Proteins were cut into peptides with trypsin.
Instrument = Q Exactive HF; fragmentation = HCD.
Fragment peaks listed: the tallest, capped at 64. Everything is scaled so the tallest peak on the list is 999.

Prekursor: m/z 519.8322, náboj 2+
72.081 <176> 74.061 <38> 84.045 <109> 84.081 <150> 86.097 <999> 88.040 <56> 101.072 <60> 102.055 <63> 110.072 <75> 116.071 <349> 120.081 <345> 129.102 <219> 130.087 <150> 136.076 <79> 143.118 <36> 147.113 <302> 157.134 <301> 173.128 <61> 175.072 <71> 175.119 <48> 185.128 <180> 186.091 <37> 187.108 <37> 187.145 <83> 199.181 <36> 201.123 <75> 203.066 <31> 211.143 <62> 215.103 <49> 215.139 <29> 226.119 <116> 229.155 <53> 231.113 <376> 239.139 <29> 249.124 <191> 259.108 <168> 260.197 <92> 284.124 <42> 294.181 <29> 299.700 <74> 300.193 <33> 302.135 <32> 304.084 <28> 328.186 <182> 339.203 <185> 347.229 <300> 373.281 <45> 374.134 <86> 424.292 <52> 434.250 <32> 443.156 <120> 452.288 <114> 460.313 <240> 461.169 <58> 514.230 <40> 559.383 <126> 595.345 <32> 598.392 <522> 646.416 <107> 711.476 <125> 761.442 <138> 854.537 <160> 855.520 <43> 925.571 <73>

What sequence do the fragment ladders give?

Precursor m/z 519.8322, charge 2+, neutral mass 1037.650 Da.

The y series is read from the C-terminus and starts from water plus a proton (19.018):
y1 147.113: +128.095 = K
y2 260.197: +113.084 = L/I
y3 373.281: +113.084 = L/I
y5 598.392: +225.111 = possibly P + Q (order not shown)
y6 711.476: +113.084 = L/I
y7 854.537: +143.061 = E(+14.02)
y8 925.571: +71.034 = A
Difference between MH+ and the last y ion: 113.09 = L/I

In the b series, reading runs from the N-terminus and begins at a proton (1.007):
b2 185.128: +184.121 = possibly A + L/I (order not shown)
b3 328.186: +143.058 = E(+14.02)

Sequence with mass gaps: LAE[+14.0157]L<225.111>LLK. L = Leu or Ile.

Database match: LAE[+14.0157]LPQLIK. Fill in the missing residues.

PQ weighs 225.111, for the gap of 225.111.
Its calculated mass is 1037.648 Da, and the precursor gives 1037.650.

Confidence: highly likely
Fragment ions: Q-NH3 immonium at 84.045, K-NH3 immonium at 84.081, L/I immonium at 86.097, Q immonium at 101.072, y1-H2O at 129.102, y1-NH3 at 130.087, y1 at 147.113, a2 at 157.134, b2 at 185.128, int AE[+14.0157]-CO at 187.108, int LP at 211.143, int AE[+14.0157] at 215.103, int PQ at 226.119, y2 at 260.197, y5^2+ at 299.700, a3 at 300.193, b3 at 328.186, int LPQ at 339.203, y3 at 373.281, int LPQL at 452.288, y5 at 598.392, y6 at 711.476, y7 at 854.537, y8 at 925.571